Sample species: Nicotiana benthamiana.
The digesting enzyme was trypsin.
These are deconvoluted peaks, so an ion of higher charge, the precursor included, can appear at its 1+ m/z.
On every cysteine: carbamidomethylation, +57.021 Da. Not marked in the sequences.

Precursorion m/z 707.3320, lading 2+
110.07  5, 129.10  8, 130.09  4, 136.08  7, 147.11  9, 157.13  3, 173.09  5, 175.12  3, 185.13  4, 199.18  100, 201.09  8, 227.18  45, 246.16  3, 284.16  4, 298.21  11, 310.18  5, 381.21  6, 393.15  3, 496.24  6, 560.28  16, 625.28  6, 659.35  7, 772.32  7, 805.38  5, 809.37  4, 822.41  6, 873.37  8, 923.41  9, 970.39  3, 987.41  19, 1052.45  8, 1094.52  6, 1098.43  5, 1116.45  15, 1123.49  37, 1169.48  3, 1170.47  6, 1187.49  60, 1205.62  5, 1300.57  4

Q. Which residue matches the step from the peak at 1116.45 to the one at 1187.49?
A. The interval measures 71.04 and matches alanine (A), residue mass 71.04.

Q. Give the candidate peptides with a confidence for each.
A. IIAENTM[Oxidation]EDAYK - 99%

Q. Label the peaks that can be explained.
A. 147.11 y1 +K, 310.18 y2 +Y, 381.21 y3 +A, 496.24 y4 +D, 625.28 y5 +E, 772.32 y6 +M[Oxidation], 873.37 y7 +T, 987.41 y8 +N, 1116.45 y9 +E, 1187.49 y10 +A, 1300.57 y11 +I, 227.18 b2 +II, 298.21 b3 +A, 129.10 y1-H2O, 130.09 y1-NH3, 809.37 y7-CH4SO, 923.41 y8-CH4SO, 970.39 y8-NH3, 1052.45 y9-CH4SO, 1098.43 y9-H2O, 1123.49 y10-CH4SO, 1169.48 y10-H2O, 1170.47 y10-NH3, 199.18 a2, 157.13 int. IA-CO, 173.09 int. AE-CO, 185.13 int. IA, 201.09 int. AE, 136.08 immonium Y